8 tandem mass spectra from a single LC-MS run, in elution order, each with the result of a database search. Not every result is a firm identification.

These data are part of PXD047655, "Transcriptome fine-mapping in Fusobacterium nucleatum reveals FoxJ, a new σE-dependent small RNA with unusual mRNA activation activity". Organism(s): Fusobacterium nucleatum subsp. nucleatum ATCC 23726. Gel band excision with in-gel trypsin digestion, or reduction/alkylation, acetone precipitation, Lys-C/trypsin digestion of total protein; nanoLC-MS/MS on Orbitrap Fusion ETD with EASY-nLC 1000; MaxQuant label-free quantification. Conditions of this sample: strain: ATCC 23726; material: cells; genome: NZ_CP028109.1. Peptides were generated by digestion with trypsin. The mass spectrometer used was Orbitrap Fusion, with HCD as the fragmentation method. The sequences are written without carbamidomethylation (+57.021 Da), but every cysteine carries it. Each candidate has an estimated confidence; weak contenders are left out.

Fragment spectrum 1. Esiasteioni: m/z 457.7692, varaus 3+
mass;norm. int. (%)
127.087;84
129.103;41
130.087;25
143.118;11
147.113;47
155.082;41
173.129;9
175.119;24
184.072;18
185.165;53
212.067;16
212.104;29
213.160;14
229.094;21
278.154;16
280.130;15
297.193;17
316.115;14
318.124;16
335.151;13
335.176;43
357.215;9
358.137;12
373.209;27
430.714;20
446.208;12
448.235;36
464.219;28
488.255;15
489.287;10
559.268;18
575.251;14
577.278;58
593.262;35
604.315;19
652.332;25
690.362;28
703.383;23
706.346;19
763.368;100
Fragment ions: no assignments
What it could be: not identified

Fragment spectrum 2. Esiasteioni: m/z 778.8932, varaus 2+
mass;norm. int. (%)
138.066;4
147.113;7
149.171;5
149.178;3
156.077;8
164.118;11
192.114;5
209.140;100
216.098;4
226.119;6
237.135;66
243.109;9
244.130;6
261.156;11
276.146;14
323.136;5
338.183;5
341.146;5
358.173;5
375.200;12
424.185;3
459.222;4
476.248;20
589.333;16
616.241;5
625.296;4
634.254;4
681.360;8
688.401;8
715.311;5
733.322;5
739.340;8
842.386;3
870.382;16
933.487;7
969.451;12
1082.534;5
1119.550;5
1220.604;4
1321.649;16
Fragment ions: no assignments
What it could be: unidentified

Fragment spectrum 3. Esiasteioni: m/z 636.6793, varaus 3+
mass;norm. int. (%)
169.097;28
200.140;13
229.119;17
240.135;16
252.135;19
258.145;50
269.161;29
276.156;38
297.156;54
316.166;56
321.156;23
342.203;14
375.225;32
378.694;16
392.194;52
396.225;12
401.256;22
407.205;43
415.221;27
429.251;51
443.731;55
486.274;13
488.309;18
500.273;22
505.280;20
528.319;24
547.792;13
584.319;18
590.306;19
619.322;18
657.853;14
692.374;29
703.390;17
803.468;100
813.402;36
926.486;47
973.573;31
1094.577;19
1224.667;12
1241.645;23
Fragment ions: no assignments
What it could be: unknown

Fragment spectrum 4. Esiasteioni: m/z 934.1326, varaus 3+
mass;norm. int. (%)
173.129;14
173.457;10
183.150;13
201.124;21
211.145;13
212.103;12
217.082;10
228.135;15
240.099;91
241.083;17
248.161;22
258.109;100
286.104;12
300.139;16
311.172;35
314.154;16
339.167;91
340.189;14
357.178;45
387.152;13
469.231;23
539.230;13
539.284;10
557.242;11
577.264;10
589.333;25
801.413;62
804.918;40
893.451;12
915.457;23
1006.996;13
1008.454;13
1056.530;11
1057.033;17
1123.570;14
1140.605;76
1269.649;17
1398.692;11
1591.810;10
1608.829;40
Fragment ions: no assignments
What it could be: none found
Seems to contain ions of: EQVMSIVTDSTPLEEPKNPDNNITK, 3+, precursor 933.80. Ions: y2 248.161, b2 258.109, b3 357.178, y5 589.333, y7 801.413, y8 915.457, y10 1140.605, y11 1269.649, y12 1398.692, y14 1608.829

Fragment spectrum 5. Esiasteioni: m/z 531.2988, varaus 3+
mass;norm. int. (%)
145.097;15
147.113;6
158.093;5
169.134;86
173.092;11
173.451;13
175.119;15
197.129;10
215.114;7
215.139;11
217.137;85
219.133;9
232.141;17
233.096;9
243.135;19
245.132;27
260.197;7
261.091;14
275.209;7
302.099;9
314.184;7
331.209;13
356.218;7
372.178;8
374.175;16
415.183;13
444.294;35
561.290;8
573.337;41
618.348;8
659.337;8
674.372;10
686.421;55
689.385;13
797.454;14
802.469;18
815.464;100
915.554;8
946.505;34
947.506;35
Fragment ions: no assignments
What it could be: no reliable match
Seems to contain ions of: IMELELVGR, 2+, precursor 530.30. Ions: y1 175.119, y2 232.141, b2 245.132, y3 331.209, b3 374.175, y4 444.294, y5 573.337, y6 686.421, y7 815.464, y8 946.505

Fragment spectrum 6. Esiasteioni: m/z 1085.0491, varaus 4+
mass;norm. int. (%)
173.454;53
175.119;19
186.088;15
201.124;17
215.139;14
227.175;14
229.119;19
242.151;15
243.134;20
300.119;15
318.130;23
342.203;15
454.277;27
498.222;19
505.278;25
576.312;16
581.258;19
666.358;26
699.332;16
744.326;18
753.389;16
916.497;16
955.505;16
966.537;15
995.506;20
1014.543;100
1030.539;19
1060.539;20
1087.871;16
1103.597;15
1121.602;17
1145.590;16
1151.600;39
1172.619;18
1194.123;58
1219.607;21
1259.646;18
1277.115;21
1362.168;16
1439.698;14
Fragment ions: no assignments
What it could be: no reliable match

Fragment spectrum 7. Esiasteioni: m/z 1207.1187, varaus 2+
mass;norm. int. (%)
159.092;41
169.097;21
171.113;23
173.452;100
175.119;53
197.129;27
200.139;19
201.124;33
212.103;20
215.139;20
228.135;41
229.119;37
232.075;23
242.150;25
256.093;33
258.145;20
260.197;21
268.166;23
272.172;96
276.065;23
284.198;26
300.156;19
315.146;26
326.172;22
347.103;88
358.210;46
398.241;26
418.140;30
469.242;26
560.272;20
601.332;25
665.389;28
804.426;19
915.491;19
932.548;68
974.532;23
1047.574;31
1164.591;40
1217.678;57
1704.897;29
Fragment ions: no assignments
What it could be: not identified

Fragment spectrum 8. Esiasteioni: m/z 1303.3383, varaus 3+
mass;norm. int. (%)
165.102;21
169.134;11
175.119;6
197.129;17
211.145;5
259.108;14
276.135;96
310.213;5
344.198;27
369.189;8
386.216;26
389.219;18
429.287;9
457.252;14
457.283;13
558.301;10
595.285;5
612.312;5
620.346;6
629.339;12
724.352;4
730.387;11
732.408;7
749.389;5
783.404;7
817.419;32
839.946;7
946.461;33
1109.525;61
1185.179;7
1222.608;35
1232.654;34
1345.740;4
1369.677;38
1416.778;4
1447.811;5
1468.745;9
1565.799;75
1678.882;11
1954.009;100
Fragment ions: no assignments
What it could be: no peptide assigned